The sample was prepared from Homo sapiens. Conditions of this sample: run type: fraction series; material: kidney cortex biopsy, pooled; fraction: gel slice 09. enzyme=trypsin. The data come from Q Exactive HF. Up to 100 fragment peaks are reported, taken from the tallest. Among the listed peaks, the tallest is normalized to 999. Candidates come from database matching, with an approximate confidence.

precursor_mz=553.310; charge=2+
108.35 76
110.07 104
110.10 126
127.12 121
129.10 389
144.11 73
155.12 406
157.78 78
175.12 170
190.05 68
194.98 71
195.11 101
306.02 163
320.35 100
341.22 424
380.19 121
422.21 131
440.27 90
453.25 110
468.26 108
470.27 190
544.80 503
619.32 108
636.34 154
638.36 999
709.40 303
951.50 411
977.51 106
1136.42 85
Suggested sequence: (+26)-KGGQAPAPPTR
Confidence: 90%
Modified residues: an acetaldehyde adduct on the N-terminus
Calculated monoisotopic mass: 1104.6040 Da
Backbone bonds with an ion: 5 of 10
Precursor neutral mass: 1104.605 Da
Order not fixed by the main ion series: G2-Q4, P6-A7, P8-T10
Matched peaks: 127.12 a_1 | 155.12 b_1 | 175.12 y_1 | 195.11 b_2-NH3 | 380.19 b_4-NH3 | 453.25 y_4-NH3 | 468.26 b_5 | 470.27 y_4 | 544.80 p-NH3^2+ | 619.32 b_7-NH3 | 638.36 y_6 | 709.40 y_7 | 951.50 y_10